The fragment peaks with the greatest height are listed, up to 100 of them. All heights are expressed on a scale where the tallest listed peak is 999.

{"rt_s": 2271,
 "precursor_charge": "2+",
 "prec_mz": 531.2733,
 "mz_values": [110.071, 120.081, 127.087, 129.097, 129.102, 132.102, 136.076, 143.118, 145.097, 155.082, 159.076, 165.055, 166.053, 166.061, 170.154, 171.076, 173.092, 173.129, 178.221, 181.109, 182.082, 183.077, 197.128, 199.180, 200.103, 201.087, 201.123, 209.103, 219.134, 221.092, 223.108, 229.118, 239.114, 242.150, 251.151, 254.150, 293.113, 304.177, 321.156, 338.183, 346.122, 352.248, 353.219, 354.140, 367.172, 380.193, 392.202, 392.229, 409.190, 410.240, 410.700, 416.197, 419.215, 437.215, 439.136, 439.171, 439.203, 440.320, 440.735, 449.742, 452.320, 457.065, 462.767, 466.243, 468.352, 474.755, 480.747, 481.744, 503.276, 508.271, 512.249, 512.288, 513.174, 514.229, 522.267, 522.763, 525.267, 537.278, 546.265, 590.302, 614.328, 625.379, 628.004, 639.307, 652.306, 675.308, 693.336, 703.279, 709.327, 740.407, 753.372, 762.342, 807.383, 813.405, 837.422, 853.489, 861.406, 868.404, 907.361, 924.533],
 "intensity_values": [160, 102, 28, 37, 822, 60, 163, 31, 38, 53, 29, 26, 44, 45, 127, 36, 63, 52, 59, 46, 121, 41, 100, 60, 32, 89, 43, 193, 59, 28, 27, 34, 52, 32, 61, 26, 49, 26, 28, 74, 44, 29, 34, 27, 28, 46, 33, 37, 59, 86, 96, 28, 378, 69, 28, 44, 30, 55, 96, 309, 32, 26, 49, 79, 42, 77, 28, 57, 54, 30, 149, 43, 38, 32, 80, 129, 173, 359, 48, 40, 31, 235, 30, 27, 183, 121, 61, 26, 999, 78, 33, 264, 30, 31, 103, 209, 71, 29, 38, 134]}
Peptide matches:
#1 [Gln->pyro-Glu]-QLKGDAQRY, 99%
PTMs: cyclisation to pyroglutamate on the N-terminus; Formula: C46H72N14O15; Error: +1.8 ppm; Share of listed intensity explained: 37%; Bond coverage: 7 of 8; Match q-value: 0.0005; Source protein: E3 ubiquitin-protein ligase BRE1B (RNF40, O75150); Taxon: Homo sapiens; Observed mass: 1060.532 Da; Residues whose order the peaks leave open: Q1-L2
Marked peaks:
m/z 182.082: y1 +Y
m/z 338.183: y2 +R
m/z 466.243: y3 +Q
m/z 537.278: y4 +A
m/z 652.306: y5 +D
m/z 709.327: y6 +G
m/z 837.422: y7 +K
m/z 419.215: y7^2+
m/z 353.219: b3 +[Gln->pyro-Glu]-QLK
m/z 410.240: b4 +G
m/z 525.267: b5 +D
m/z 440.735: b8^2+ +AQR
m/z 321.156: y2-NH3
m/z 410.700: y7-NH3^2+
m/z 392.229: b4-H2O
m/z 197.128: a2
m/z 522.267: prec-H2O^2+
m/z 522.763: prec-NH3^2+
m/z 136.076: Y immonium
Looks chimeric with: EAVSYSSRY (2+, m/z 531.25): b2 201.087, y4 512.249, y5 675.308, y6 762.342, y7 861.406

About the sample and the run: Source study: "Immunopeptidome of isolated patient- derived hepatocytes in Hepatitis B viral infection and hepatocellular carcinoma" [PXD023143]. The sample under study is from Homo sapiens. Sample details: extract: HLA-I bound peptides (immunoprecipitation). The spectra come from peptides that were not subjected to protease digestion. Fragment spectra were generated by HCD and measured on Orbitrap Fusion Lumos.